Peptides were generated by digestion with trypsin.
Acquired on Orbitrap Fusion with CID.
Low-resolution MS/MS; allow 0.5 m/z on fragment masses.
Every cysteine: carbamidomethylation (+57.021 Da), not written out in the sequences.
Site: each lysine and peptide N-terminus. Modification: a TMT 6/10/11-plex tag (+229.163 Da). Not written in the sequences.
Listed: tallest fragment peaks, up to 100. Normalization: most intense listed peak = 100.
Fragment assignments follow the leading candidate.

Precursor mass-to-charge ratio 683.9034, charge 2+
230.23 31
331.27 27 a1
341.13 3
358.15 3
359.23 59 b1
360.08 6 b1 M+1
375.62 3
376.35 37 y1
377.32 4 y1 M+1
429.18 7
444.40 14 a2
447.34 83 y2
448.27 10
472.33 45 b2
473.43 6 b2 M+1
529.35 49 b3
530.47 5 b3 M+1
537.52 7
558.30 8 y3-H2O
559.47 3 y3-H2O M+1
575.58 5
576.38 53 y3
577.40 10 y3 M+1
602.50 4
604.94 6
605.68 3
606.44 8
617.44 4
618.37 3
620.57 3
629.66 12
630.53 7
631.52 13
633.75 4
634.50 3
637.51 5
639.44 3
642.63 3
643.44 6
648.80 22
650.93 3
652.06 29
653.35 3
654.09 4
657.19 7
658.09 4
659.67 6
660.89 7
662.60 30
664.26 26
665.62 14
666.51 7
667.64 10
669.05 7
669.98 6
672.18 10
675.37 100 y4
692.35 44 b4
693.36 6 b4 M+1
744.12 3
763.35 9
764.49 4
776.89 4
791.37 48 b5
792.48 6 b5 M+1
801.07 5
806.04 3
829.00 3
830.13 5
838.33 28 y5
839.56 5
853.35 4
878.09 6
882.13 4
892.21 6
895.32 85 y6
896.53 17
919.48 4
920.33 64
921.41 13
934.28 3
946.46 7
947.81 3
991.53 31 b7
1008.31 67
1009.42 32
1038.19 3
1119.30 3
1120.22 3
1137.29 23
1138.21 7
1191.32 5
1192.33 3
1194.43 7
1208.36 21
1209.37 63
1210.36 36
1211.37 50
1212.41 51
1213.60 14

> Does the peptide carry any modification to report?
No modification to report.

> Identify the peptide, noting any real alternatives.
1. ELGYVEAK (prob. 99%)

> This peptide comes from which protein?
Lysyl oxidase homolog 2 (LOXL2, Q9Y4K0), residues 99 to 106.

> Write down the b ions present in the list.
b1, b2, b3, b4, b5 and b7.

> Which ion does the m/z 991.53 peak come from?
m/z 991.53: b7, the first 7 residues (ELGYVEA), charge 1+.